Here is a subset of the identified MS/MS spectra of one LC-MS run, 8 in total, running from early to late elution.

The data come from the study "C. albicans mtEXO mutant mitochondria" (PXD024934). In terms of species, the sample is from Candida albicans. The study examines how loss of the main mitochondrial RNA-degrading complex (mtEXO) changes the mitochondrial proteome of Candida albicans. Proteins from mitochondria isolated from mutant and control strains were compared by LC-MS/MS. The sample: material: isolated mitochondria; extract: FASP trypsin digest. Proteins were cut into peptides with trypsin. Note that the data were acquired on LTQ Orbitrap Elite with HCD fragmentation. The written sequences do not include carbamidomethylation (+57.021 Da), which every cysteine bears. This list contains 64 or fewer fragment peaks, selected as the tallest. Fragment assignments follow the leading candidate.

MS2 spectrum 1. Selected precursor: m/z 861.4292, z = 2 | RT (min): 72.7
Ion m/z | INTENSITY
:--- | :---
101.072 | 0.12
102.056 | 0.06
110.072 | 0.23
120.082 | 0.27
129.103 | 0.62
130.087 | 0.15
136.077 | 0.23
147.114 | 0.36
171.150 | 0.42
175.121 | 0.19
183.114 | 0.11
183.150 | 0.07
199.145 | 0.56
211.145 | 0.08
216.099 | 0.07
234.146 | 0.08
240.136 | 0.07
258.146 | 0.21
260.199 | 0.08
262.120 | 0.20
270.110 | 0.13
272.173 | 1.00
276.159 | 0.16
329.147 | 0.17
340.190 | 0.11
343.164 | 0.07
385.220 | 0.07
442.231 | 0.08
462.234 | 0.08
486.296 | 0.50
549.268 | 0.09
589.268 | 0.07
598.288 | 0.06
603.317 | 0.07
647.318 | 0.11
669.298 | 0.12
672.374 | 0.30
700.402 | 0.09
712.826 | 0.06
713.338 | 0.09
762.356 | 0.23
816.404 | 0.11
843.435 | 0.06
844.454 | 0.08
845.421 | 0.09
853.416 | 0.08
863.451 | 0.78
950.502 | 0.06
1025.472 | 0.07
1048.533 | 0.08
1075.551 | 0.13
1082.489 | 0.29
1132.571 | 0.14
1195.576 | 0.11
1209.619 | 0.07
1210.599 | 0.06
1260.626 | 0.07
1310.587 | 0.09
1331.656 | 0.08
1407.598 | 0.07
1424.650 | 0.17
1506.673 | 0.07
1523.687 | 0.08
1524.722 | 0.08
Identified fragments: 147.114: y1 +K | 234.146: y2 +S | 462.234: y5 +GGN | 647.318: y7 +GQ | 1025.472: y11 | 1082.489: y12 +G | 1195.576: y13 +L | 598.288: y13++ | 1310.587: y14 +D | 1424.650: y15 +N | 712.826: y15++ | 762.356: y16++ +V | 199.145: b2 +VV | 1075.551: b11 | 1132.571: b12 +G | 1260.626: b13 +Q | 129.103: y1-H2O | 130.087: y1-NH3 | 1506.673: y16-NH3 | 171.150: a2 | 329.147: VND internal | 343.164: NDL internal | 442.231: VNDL internal | 101.072: imm. Q
Sequence: VVVNDLGGALDGQGGNSK + a sodium ion in place of a proton (+21.982 Da) (site open) 90%

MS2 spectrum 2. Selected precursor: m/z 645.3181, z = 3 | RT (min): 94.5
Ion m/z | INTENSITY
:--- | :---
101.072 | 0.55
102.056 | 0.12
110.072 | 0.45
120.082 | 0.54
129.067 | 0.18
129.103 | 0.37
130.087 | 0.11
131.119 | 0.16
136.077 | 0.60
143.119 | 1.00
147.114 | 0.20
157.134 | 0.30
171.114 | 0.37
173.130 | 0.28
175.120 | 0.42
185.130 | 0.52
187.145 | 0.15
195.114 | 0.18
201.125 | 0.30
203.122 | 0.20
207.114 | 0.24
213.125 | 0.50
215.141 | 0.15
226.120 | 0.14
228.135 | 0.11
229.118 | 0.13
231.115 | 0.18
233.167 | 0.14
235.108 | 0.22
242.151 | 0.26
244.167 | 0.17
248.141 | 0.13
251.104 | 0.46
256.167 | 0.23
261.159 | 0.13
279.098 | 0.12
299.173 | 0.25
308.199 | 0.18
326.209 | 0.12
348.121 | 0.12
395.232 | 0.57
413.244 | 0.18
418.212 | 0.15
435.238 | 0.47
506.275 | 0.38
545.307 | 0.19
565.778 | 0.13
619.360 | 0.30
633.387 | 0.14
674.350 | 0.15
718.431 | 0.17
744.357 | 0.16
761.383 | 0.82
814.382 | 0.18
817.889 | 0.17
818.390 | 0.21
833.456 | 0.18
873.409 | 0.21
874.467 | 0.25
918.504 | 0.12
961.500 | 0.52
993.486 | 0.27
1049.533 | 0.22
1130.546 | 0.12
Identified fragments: 175.120: y1 +R | 435.238: y3 +PY | 506.275: y4 +A | 619.360: y5 +L | 718.431: y6 +V | 833.456: y7 +D | 993.486: y8 +C | 1130.546: y9 +H | 565.778: y9++ | 744.357: y12++ +IED | 817.889: y13++ +F | 171.114: b2 +AV | 299.173: b3 +Q | 418.212: y3-NH3 | 873.409: y14-NH3++ | 143.119: a2 | 101.072: imm. Q | 102.056: imm. E | 110.072: imm. H | 120.082: imm. F | 136.077: imm. Y | 818.390: y13++ 13C
Sequence: AVQFIEDHCDVLAPYR isolated at M+1 99%
Elemental formula: C86H129N23O26S

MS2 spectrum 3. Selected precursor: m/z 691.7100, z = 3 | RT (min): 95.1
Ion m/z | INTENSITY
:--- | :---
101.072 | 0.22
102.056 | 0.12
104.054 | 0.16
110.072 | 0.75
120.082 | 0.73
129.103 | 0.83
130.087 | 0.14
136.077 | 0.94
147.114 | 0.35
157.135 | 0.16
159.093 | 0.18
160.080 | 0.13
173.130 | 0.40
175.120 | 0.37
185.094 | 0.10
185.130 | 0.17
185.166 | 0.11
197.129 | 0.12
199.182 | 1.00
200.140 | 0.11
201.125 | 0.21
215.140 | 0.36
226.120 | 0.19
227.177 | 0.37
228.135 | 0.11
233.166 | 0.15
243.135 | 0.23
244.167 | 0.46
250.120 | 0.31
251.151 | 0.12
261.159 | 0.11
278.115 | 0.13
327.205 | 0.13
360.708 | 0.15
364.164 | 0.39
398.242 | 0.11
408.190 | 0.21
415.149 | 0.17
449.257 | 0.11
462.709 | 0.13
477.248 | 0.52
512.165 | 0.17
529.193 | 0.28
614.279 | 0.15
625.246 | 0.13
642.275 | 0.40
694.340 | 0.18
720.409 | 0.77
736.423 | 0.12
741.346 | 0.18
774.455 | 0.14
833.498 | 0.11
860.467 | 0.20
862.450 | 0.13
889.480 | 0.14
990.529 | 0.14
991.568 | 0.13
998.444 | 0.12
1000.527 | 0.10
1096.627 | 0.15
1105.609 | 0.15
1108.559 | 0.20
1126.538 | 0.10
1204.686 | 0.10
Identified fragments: 147.114: y1 +K | 244.167: y2 +P | 720.409: y6 | 360.708: y6++ | 833.498: y7 +I | 991.568: y9 +SA | 1105.609: y10 +N | 1204.686: y11 +V | 227.177: b2 +IL | 129.103: y1-H2O | 130.087: y1-NH3 | 199.182: a2 | 327.205: NIV internal | 364.164: PEH internal | 415.149: PSDD internal | 477.248: IPEH internal | 529.193: PSDDN internal | 642.275: PSDDNI internal | 102.056: imm. E | 110.072: imm. H
Sequence: ILPSDDNIVNSAIPEHIPK isolated at M+1 90%
Elemental formula: C92H150N24O30

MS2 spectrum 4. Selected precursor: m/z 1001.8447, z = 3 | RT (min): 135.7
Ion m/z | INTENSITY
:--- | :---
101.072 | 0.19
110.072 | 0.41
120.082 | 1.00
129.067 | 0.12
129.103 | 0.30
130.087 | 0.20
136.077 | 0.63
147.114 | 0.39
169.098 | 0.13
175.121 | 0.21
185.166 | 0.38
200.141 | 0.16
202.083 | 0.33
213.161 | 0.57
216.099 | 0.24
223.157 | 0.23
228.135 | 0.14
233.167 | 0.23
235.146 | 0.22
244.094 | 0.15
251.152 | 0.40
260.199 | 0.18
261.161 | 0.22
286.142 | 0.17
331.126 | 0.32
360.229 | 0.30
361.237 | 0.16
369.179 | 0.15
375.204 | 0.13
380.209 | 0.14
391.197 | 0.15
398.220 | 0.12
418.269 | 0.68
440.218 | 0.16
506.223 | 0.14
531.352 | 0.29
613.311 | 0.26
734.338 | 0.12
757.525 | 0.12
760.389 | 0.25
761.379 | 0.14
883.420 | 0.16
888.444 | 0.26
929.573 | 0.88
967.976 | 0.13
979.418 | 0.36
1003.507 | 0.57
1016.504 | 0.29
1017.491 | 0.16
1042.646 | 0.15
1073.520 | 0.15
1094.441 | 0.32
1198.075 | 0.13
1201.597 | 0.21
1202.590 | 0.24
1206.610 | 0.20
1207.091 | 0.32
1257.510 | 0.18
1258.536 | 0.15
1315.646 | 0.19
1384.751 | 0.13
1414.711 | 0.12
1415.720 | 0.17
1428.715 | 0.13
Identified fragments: 147.114: y1 +K | 260.199: y2 +I | 418.269: y4 +GT | 531.352: y5 +I | 757.525: y7 +LL | 929.573: y9 +GD | 1042.646: y10 +I | 251.152: b2 +HL | 398.220: b3 +F | 613.311: b5 +TN | 760.389: b6 +F | 888.444: b7 +Q | 1016.504: b8 +Q | 1073.520: b9 +G | 1201.597: b10 +Q | 1428.715: b28++ | 129.103: y1-H2O | 130.087: y1-NH3 | 380.209: b3-H2O | 223.157: a2 | 200.141: NI-CO internal | 216.099: TN internal | 228.135: NI internal | 233.167: LF-CO internal | 261.161: LF internal | 286.142: IGD internal | 101.072: imm. Q | 110.072: imm. H | 120.082: imm. F | 1202.590: b10 13C
Sequence: HLFTNFQQGQGTGSDGGNNIGDLLIGTIK isolated at M+1 95%
Elemental formula: C130H204N38O44

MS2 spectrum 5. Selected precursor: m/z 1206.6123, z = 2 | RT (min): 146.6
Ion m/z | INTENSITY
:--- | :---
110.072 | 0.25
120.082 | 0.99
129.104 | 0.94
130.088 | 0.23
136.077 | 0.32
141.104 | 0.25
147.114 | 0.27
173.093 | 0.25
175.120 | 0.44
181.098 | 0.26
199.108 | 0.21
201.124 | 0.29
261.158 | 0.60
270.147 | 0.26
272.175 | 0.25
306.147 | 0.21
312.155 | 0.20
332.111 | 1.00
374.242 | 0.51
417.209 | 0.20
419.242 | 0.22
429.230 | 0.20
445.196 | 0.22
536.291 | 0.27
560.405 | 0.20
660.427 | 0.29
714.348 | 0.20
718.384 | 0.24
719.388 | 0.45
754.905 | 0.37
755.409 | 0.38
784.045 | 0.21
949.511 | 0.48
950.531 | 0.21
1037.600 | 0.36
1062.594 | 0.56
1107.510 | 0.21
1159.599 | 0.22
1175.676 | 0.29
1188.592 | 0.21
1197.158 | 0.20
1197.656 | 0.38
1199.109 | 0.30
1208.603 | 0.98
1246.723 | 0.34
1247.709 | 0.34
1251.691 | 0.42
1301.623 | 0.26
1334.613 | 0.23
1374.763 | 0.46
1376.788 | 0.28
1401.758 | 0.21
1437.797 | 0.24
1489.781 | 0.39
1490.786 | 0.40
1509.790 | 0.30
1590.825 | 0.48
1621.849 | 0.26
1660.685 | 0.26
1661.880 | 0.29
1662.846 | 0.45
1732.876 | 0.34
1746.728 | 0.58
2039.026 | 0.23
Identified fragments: 147.114: y1 +K | 660.427: y5 | 949.511: y8 +SSD | 1062.594: y9 +I | 1175.676: y10 +I | 1246.723: y11 +A | 1374.763: y12 +Q | 1489.781: y13 +D | 1590.825: y14 +T | 1661.880: y15 +A | 332.111: b3 +TDD | 445.196: b4 +L | 129.104: y1-H2O | 130.088: y1-NH3 | 306.147: FSA internal | 120.082: imm. F | 1490.786: y13 13C
Sequence: TDDLFSAATDQAIISSDIFRPK isolated at M+1 99%
Elemental formula: C106H167N27O37

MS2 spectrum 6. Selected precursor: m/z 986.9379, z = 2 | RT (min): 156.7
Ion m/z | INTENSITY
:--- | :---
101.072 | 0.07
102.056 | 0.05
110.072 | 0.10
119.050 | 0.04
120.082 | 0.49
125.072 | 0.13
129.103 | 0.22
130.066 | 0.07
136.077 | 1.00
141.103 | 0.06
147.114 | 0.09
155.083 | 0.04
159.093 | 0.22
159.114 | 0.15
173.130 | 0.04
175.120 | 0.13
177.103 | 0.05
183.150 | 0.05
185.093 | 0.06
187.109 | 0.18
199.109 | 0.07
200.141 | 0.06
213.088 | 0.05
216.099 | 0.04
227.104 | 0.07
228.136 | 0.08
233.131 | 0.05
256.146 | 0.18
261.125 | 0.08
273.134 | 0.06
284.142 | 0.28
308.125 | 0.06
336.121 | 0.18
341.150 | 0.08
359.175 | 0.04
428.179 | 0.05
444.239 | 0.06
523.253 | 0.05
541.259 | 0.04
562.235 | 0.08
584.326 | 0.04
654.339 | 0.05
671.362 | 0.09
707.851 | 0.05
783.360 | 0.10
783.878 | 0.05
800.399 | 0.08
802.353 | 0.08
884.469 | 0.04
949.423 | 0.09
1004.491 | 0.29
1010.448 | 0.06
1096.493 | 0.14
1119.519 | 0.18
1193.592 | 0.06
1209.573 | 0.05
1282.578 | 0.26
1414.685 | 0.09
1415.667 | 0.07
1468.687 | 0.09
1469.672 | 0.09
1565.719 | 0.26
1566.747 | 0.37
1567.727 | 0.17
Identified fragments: 175.120: y1 +R | 584.326: y4 +FYV | 671.362: y5 +S | 800.399: y6 +E | 1004.491: y8 +GF | 1119.519: y9 +D | 1282.578: y10 +Y | 1565.719: y12 +PW | 783.360: y12++ | 336.121: b3 +DGY | 308.125: a3 | 256.146: PW-CO internal | 284.142: PW internal | 562.235: PWYD internal | 102.056: imm. E | 120.082: imm. F | 136.077: imm. Y | 159.093: imm. W
Sequence: DGYAPWYDGFESFYVR isolated at M+1 99%
Elemental formula: C95H118N20O27

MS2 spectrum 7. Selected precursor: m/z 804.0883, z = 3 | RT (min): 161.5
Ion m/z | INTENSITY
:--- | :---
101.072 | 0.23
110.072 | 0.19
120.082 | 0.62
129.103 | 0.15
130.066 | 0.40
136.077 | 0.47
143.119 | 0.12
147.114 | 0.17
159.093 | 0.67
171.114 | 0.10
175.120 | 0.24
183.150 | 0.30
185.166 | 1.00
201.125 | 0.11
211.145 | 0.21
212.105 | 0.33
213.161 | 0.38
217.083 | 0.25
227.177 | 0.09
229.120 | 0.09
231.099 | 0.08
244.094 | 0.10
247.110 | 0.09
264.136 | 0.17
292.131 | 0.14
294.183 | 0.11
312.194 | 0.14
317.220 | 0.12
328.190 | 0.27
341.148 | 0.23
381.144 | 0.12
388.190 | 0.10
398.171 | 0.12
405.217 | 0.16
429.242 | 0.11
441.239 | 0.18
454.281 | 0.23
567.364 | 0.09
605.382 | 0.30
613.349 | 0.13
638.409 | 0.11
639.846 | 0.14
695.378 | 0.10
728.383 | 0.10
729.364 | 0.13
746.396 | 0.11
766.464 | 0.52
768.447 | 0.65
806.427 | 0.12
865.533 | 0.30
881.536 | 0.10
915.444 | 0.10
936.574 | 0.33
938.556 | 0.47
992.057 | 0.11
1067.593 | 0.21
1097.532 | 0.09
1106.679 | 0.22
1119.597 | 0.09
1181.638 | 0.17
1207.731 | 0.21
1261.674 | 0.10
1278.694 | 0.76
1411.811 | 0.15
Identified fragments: 175.120: y1 +R | 605.382: y5 | 768.447: y6 +Y | 881.536: y7 +I | 938.556: y8 +G | 1067.593: y9 +E | 1181.638: y10 +N | 1278.694: y11 +P | 639.846: y11++ | 292.131: b2 +QY | 405.217: b3 +I | 746.396: b6 +LNN | 1261.674: y11-NH3 | 388.190: b3-NH3 | 728.383: b6-H2O | 729.364: b6-NH3 | 915.444: b7-NH3 | 101.072: a1 | 264.136: a2 | 143.119: GI-CO internal | 171.114: GI internal | 212.105: PN internal | 227.177: IL internal | 244.094: NE internal | 341.148: PNE internal | 398.171: PNEG internal | 120.082: imm. F | 136.077: imm. Y | 159.093: imm. W
Sequence: QYILNNWAQPNEGIYGFLIR isolated at M+1 99%
Elemental formula: C113H165N29O30

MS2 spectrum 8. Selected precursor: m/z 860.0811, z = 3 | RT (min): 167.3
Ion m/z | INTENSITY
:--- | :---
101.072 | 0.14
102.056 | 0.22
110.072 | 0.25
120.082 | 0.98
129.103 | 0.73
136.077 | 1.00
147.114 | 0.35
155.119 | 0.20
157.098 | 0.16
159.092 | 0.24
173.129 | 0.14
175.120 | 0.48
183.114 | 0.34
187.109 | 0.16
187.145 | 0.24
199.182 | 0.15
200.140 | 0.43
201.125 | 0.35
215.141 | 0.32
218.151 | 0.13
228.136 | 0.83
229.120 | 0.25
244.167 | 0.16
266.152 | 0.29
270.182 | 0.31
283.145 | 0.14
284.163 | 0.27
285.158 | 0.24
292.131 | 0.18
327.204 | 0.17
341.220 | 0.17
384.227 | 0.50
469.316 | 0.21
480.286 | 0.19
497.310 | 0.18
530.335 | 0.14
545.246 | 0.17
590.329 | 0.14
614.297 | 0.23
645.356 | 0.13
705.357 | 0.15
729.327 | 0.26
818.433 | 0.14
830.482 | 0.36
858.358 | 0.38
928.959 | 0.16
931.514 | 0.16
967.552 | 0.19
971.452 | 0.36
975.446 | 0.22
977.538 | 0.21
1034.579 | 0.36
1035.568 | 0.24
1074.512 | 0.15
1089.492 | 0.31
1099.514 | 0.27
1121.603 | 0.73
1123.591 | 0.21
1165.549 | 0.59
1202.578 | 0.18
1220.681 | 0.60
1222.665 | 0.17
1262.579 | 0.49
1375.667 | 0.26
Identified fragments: 175.120: y1 +R | 614.297: y4 +FYE | 729.327: y5 +D | 858.358: y6 +E | 971.452: y7 +L | 1099.514: y8 +Q | 1262.579: y9 +Y | 1375.667: y10 +I | 975.446: b9 | 1089.492: b10 +N | 545.246: b10++ | 1202.578: b11 +I | 285.158: b3-H2O | 341.220: NII internal | 101.072: imm. Q | 102.056: imm. E | 120.082: imm. F | 136.077: imm. Y
Sequence: SKSDNSELNNIIYQLEDFYER isolated at M+1 99%
Elemental formula: C112H169N29O41